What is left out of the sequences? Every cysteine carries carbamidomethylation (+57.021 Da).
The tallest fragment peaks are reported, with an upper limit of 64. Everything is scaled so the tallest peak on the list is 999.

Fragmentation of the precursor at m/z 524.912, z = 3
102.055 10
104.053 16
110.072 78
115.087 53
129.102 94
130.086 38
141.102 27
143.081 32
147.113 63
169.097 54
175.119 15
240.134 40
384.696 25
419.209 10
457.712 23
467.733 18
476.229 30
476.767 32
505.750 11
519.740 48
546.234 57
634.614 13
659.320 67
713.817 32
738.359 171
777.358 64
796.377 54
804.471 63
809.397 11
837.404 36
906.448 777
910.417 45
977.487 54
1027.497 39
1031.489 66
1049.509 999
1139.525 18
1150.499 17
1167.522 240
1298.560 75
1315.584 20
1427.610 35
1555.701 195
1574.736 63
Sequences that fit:
* RMEELHNQEMQK, very high
Modified residues: none
Organism: Homo sapiens
Precursor neutral mass: 1571.714 Da
Residues the ladder does not order: R1-E4
Peak assignments: 102.06 Imm-E, 104.05 Imm-M, 110.07 Imm-H, 129.10 y1-H2O, 130.09 y1-NH3, 147.11 y1, 457.71 y7++, 519.74 b8++, 546.23 b4, 659.32 b5, 713.82 b11++, 777.36 y6, 796.38 b6, 910.42 b7, 1027.50 y8, 1139.53 y9-NH3, 1150.50 b9-NH3, 1167.52 b9, 1298.56 b10

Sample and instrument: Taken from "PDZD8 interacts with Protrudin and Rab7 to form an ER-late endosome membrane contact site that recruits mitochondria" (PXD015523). The sample originates from Homo sapiens. Sample conditions: strain: HCT116; material: cells; treatment: DSP crosslinking; extract: immunoprecipitation, on-bead tryptic digest. The protein sample was treated with trypsin for digestion. Data were collected on Q Exactive Plus. Note that fragments of known charge are reported as if singly charged.